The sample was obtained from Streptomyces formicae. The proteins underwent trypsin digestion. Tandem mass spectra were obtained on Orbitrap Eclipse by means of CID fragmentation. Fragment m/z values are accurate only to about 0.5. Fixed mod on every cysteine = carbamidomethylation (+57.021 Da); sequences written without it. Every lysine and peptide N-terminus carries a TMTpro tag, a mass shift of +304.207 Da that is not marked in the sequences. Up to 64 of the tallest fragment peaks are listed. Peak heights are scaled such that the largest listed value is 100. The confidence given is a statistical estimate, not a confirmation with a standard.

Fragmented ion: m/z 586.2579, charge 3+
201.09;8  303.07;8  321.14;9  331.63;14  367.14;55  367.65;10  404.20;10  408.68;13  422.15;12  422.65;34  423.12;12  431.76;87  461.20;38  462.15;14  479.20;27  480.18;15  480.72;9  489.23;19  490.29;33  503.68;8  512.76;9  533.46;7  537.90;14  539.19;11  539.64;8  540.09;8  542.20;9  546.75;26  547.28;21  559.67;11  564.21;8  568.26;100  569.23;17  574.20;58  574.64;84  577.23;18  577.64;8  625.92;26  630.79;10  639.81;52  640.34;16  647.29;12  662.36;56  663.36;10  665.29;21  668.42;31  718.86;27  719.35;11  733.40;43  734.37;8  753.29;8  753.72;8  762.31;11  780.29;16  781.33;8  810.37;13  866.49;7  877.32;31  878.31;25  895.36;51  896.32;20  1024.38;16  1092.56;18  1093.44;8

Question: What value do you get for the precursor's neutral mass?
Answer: Taking the proton mass 1.00728 off the m/z and then multiplying by 3 gives 1755.752 Da.

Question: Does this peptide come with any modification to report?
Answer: No modification to report.

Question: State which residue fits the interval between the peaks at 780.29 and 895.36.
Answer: Taking the difference yields 115.07, in agreement with aspartate (D), residue mass 115.03.

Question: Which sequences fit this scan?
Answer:
- GQGDAEDDWGTSNT (99%)

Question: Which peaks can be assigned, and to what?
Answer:
* 321.14 = y3
* 422.15 = y4
* 479.20 = y5
* 665.29 = y6
* 780.29 = y7
* 895.36 = y8
* 1024.38 = y9
* 490.29 = b2
* 547.28 = b3
* 662.36 = b4
* 733.40 = b5
* 431.76 = b6++
* 489.23 = b7++
* 1092.56 = b8
* 546.75 = b8++
* 639.81 = b9++
* 668.42 = b10++
* 718.86 = b11++
* 404.20 = y4-H2O
* 461.20 = y5-H2O
* 647.29 = y6-H2O
* 503.68 = y9-H2O++
* 537.90 = b8-H2O++
* 630.79 = b9-H2O++
* 753.29 = b12-H2O++
* 810.37 = b13-H2O++
* 762.31 = b12++ or y7-H2O
* 462.15 = y5-H2O 13C
* 663.36 = b4 13C
* 734.37 = b5 13C
* 781.33 = y7 13C
* 896.32 = y8 13C
* 1093.44 = b8 13C